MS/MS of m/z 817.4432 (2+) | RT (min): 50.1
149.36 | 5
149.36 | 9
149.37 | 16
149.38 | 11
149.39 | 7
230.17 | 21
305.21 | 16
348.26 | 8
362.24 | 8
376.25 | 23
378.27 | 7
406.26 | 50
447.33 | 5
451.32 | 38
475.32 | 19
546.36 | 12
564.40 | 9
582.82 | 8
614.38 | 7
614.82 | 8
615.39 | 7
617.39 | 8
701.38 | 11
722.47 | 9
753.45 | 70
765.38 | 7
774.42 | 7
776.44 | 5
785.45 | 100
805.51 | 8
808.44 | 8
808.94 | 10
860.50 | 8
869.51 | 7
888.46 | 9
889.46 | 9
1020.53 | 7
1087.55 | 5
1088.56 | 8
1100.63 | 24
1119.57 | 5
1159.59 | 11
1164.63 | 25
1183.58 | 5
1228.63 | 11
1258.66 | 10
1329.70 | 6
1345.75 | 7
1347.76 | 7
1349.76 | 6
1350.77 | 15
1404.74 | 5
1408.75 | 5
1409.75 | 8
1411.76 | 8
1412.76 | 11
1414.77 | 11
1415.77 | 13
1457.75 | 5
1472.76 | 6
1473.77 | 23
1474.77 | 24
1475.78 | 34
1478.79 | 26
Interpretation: [TMTpro]-TPM[Oxidation]DM[Oxidation]GTIK[TMTpro], probability 0.98
Elemental formula: C57[13C]14H122N12[15N]4O22S2
Theoretical neutral mass: 1632.8712 Da
Intensity explained: 40%
Backbone bonds with an ion: 5 of 8
Precursor neutral mass: 1632.872 Da
Fragment ions:
tag ion 305.21
a1 378.27
b1 406.26
y1 451.32
a2 475.32
y2 564.40
y8-CH4SO(2+) 582.82
y8(2+) 614.82
b4-CH4SO 701.38
y4 722.47
b4 765.38
precursor-CH4SO(2+) 785.45
y5-CH4SO 805.51
precursor-H2O(2+) 808.44
precursor-H2O(2+) isotope 808.94
y5 869.51
b8-CH4SO 1119.57
y8-CH4SO 1164.63
b8 1183.58
y8 1228.63

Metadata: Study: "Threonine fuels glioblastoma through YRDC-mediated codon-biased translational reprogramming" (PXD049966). Organism of origin: Homo sapiens. The sample: strain: GSC456; material: glioblastoma stem cells; health: glioblastoma; fraction: 04. The protein sample was treated with trypsin for digestion. Instrument and fragmentation method: Orbitrap Fusion Lumos, HCD.